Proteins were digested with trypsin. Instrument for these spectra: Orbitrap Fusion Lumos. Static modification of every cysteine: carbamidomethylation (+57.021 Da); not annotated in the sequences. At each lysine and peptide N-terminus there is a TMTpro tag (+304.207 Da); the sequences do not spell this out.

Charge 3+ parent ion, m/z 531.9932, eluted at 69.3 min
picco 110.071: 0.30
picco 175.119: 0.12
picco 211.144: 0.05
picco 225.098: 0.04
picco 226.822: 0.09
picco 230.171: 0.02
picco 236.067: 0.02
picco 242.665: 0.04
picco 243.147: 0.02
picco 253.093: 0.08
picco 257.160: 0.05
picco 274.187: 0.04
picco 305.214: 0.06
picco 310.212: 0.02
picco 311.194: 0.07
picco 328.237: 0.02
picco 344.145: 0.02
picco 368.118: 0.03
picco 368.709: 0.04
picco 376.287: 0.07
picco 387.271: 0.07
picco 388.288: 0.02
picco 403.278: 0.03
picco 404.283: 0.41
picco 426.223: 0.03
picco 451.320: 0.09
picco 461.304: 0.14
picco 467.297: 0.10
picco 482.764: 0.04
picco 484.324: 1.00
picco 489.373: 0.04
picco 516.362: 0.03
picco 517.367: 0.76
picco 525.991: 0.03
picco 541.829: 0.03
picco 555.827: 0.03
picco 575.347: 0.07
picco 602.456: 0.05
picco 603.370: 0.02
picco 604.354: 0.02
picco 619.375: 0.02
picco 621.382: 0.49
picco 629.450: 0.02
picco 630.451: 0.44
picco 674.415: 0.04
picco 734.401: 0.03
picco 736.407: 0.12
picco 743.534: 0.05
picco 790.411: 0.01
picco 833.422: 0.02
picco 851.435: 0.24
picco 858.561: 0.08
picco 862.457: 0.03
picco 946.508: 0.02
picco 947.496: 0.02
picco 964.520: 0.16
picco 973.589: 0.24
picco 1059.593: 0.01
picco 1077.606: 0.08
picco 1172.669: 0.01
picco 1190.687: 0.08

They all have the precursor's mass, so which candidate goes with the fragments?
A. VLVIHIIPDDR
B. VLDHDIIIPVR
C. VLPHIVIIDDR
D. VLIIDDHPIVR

Answer: D (VLIIDDHPIVR). Number of matched b and y ions: 5 for A, 9 for B, 5 for C and 23 for D.

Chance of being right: 0.99
Fragment annotation: 175.119 (y(1)+), 274.187 (y(2)+), 387.271 (y(3)+), 484.324 (y(4)+), 242.665 (y(4)++), 621.382 (y(5)+), 311.194 (y(5)++), 736.407 (y(6)+), 368.709 (y(6)++), 851.435 (y(7)+), 426.223 (y(7)++), 964.520 (y(8)+), 482.764 (y(8)++), 1077.606 (y(9)+), 1190.687 (y(10)+), 404.283 (b(1)+), 517.367 (b(2)+), 630.451 (b(3)+), 743.534 (b(4)+), 858.561 (b(5)+), 973.589 (b(6)+), 555.827 (b(7)++), 604.354 (b(8)++), 257.160 (y(2)-NH3+), 467.297 (y(4)-NH3+), 833.422 (y(7)-H2O+), 946.508 (y(8)-H2O+), 947.496 (y(8)-NH3+), 1059.593 (y(9)-H2O+), 1172.669 (y(10)-H2O+), 376.287 (a(1)+), 489.373 (a(2)+), 602.456 (a(3)+), 525.991 (precursor-H2O+++), 211.144 (internal-PI), 225.098 (internal-DH-CO), 253.093 (internal-DH), 310.212 (internal-PIV), 344.145 (internal-IDD), 368.118 (internal-DDH), 110.071 (H immonium), 305.214 (intact tag)